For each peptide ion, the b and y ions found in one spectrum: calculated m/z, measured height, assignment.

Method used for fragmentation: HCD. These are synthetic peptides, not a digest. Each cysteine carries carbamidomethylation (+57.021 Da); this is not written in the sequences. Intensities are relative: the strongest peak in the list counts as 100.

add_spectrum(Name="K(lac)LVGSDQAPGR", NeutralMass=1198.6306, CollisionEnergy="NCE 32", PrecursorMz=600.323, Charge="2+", peakList=[(175.1190, 7, "y1"), (232.1404, 3, "y2"), (279.1683, 1, "b5(2+)"), (314.2074, 47, "b2"), (329.1932, 23, "y3"), (365.6776, 1, "y7(2+)"), (400.2303, 7, "y4"), (413.2758, 27, "b3"), (443.7225, 2, "y9(2+)"), (470.2973, 1, "b4"), (528.2889, 20, "y5"), (557.3293, 2, "b5"), (643.3158, 6, "y6"), (672.3563, 1, "b6"), (730.3478, 13, "y7"), (787.3693, 78, "y8"), (800.4149, 1, "b7"), (871.4520, 2, "b8"), (886.4377, 100, "y9"), (968.5048, 1, "b9"), (999.5218, 14, "y10")])

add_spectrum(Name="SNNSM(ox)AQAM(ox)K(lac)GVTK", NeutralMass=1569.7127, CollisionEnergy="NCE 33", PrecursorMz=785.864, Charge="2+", peakList=[(147.1128, 32, "y1"), (202.0822, 92, "b2"), (248.1605, 78, "y2"), (316.1252, 21, "b3"), (347.2289, 18, "y3"), (403.1572, 21, "b4"), (404.2504, 81, "y4"), (550.1926, 10, "b5"), (604.3665, 48, "y5"), (621.2297, 13, "b6"), (751.4019, 45, "y6"), (822.4390, 95, "y7"), (950.4976, 63, "y8"), (1021.5347, 100, "y9"), (1168.5701, 20, "y10"), (1255.6021, 18, "y11")])

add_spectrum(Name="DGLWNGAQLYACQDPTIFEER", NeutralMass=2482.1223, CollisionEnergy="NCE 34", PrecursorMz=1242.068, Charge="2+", peakList=[(175.1190, 28, "y1"), (286.1397, 9, "b3"), (304.1616, 15, "y2"), (433.2041, 8, "y3"), (472.2191, 6, "b4"), (580.2725, 24, "y4"), (714.3206, 7, "b7"), (891.4570, 100, "y7"), (955.4632, 5, "b9"), (1006.4625, 6, "y17(2+)"), (1006.4840, 6, "y8"), (1134.5426, 5, "y9"), (1294.5732, 11, "y10"), (1365.6104, 28, "y11"), (1528.6737, 25, "y12"), (1592.6798, 9, "b14"), (1641.7577, 10, "y13"), (1897.8749, 6, "y16")])

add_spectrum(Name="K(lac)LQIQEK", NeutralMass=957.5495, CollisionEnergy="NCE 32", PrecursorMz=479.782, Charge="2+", peakList=[(147.1128, 59, "y1"), (276.1554, 29, "y2"), (314.2074, 47, "b2"), (342.2080, 25, "b5(2+)"), (404.2140, 28, "y3"), (442.2660, 39, "b3"), (517.2980, 32, "y4"), (555.3501, 14, "b4"), (645.3566, 100, "y5"), (758.4407, 28, "y6"), (812.4512, 5, "b6")])

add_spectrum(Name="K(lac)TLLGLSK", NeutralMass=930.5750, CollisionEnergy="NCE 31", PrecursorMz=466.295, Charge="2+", peakList=[(147.1128, 44, "y1"), (234.1448, 55, "y2"), (259.1708, 2, "y5(2+)"), (302.1711, 28, "b2"), (347.2289, 9, "y3"), (404.2504, 58, "y4"), (415.2551, 23, "b3"), (517.3344, 46, "y5"), (528.3392, 2, "b4"), (585.3607, 8, "b5"), (630.4185, 100, "y6"), (698.4447, 2, "b6"), (731.4662, 85, "y7")])

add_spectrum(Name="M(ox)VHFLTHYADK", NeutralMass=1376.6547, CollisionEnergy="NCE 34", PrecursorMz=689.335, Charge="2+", peakList=[(147.1128, 49, "y1"), (262.1397, 47, "y2"), (333.1768, 39, "y3"), (384.1700, 38, "b3"), (441.7182, 29, "b7(2+)"), (496.2402, 28, "y4"), (523.2498, 11, "b8(2+)"), (531.2384, 19, "b4"), (566.2827, 100, "y9(2+)"), (616.2819, 18, "b10(2+)"), (633.2991, 18, "y5"), (644.3225, 21, "b5"), (734.3468, 36, "y6"), (745.3702, 12, "b6"), (847.4308, 53, "y7"), (882.4291, 12, "b7"), (994.4993, 80, "y8"), (1116.5295, 12, "b9"), (1131.5582, 26, "y9")])

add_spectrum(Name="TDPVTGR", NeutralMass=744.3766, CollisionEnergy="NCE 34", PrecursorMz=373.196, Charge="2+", peakList=[(175.1190, 100, "y1"), (217.0819, 25, "b2"), (232.1404, 4, "y2"), (333.1881, 7, "y3"), (432.2565, 3, "y4")])